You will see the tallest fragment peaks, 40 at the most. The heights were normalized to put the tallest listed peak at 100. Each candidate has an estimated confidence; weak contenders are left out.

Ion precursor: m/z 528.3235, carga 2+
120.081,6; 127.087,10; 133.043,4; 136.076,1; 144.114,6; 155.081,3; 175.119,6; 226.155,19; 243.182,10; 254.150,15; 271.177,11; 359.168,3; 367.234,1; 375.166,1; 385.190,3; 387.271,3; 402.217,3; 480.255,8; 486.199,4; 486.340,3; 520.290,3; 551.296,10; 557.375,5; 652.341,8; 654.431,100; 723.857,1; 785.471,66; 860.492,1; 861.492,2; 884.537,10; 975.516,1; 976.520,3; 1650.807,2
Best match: (carb)-KVMPAVVIR
Conf.: good
PTMs: carbamylation on the N-terminus
Monoisotopic mass: 1054.6321 Da
Precursor error: +0.3 ppm
Explained intensity: 73%
Taxon: Spodoptera frugiperda
Residues whose order the peaks leave open: V7-I8
Peak annotations: y1 +R at 175.119 | y3 +VI at 387.271 | y4 +V at 486.340 | y5 +A at 557.375 | y6 +P at 654.431 | y7 +M at 785.471 | y8 +V at 884.537 | b2 +(carb)-KV at 271.177 | b3 +M at 402.217 | b2-NH3 at 254.150 | b3-NH3 at 385.190 | a1 at 144.114 | a2 at 243.182 | internal-PAVV at 367.234

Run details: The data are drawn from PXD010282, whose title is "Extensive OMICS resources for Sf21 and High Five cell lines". Species in the dataset: Spodoptera frugiperda and Trichoplusia ni. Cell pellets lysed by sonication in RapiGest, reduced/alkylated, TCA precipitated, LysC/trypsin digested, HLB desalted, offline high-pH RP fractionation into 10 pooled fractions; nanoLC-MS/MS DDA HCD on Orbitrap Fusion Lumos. Recorded for this sample: strain: High Five; material: cells; extract: tryptic peptides, high pH reversed-phase prefractionated; method: MaxQuant Andromeda peak list, HCD FTMS. The peptides result from digestion with trypsin. Multiply charged fragments may be listed at their singly charged m/z, since the data were charge-deconvoluted.